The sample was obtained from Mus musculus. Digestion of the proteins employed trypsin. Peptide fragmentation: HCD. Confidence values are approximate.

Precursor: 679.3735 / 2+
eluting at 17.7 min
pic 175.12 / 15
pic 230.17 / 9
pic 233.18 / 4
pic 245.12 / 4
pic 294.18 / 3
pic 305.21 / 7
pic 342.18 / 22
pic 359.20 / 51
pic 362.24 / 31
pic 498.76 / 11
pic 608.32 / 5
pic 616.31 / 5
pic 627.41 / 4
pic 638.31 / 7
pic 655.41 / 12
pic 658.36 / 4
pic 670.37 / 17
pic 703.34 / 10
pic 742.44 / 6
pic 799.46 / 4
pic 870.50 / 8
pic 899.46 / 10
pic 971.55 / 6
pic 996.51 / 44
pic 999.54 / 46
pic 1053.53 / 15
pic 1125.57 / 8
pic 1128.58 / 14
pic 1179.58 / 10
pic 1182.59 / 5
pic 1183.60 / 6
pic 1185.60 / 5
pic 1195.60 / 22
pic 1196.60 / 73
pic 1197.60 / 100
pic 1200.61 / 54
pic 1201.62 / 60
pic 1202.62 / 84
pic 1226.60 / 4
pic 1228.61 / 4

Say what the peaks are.
175.12  y1 +R
359.20  y3 +PS
616.31  y6 +GAE
703.34  y7 +S
899.46  y9 +PV
996.51  y10 +P
498.76  y10^2
362.24  b1 +[+304.2071]-G
655.41  b4 +PPV
742.44  b5 +S
799.46  b6 +G
870.50  b7 +A
999.54  b8 +E
245.12  y2-NH3
342.18  y3-NH3
627.41  a4
971.55  a8
670.37  prec-H2O^2
294.18  internal PPV
305.21  whole tag

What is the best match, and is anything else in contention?
[+304.2071]-GPPVSGAEPSR
Estimated confidence: firm